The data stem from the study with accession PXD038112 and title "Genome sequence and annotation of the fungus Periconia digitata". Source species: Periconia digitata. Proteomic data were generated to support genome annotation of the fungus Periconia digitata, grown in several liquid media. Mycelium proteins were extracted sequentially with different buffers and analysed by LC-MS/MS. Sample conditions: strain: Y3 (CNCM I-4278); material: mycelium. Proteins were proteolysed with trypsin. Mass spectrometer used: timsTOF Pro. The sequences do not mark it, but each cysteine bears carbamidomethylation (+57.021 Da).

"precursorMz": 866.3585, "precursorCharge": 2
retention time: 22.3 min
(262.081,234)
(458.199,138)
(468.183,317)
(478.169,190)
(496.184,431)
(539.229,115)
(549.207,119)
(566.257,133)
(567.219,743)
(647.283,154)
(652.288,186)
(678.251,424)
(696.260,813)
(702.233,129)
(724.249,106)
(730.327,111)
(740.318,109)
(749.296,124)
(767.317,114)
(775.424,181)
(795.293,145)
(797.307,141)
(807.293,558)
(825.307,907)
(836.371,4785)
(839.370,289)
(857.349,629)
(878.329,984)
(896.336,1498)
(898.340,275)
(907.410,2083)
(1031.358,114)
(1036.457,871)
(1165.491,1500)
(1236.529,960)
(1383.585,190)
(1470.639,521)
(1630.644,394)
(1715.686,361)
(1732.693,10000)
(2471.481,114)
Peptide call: TCSFAEEAPSSCVMR
Confidence in the match: near certain, 99%
Monoisotopic mass: 1730.7062 Da
Bond coverage: 9 of 14
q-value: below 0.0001
Protein: DNA-directed RNA polymerase subunit (PDIGIT_LOCUS10496, A0A9W4XMH1)
Residues: 49-63
Protein's organism: Periconia digitata
Order taken from the database: P9-S10, S11-R15
Assigned peaks:
  836.371 y7
  907.410 y8
  1165.491 y10
  896.336 b8
  878.329 b8-H2O
  1236.529 y11
  825.307 b7
  1036.457 y9
  696.260 b6
  567.219 b5
  857.349 parent-H2O^2
  807.293 b7-H2O
  1470.639 y13
  496.184 b4
  678.251 b6-H2O
  1630.644 y14
  262.081 b2
  478.169 b4-H2O
  1383.585 y12
  652.288 y5
  797.307 a7
  549.207 b5-H2O
  539.229 a5